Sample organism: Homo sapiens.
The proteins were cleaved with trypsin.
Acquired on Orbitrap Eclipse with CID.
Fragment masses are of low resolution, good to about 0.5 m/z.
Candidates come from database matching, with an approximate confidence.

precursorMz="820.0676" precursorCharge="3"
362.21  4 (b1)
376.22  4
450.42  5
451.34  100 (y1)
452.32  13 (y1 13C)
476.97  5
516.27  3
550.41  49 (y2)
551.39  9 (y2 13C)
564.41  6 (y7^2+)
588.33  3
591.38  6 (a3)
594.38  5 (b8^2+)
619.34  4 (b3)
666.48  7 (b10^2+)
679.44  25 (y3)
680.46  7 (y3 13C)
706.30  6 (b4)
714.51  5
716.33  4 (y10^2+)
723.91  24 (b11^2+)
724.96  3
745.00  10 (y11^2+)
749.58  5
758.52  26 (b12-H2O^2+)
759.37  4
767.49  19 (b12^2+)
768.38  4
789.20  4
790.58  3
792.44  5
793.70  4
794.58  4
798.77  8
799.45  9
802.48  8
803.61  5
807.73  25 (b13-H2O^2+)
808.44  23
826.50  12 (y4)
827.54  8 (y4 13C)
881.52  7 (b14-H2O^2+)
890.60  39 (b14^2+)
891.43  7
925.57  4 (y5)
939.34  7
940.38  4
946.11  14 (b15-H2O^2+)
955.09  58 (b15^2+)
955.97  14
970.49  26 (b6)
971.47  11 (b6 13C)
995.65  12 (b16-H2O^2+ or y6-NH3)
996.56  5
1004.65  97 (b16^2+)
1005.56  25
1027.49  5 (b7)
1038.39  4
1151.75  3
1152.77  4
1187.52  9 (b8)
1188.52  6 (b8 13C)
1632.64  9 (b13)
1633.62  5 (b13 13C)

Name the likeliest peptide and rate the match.
[+304.2071]-GPC[+57.0215]STYGC[+57.0215]GSDSVFEVK[+304.2071]
Probability correct: 0.99

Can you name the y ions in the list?
y1, y2, y3, y4, y5, y7, y10 and y11.

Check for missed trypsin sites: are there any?
Zero missed sites.

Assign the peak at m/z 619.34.
The ion b3 accounts for m/z 619.34: the first 3 residues (GPC), charge 1+.

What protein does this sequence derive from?
Phospholipid scramblase 4 (PLSCR4, Q9NRQ2), residues 248 to 264.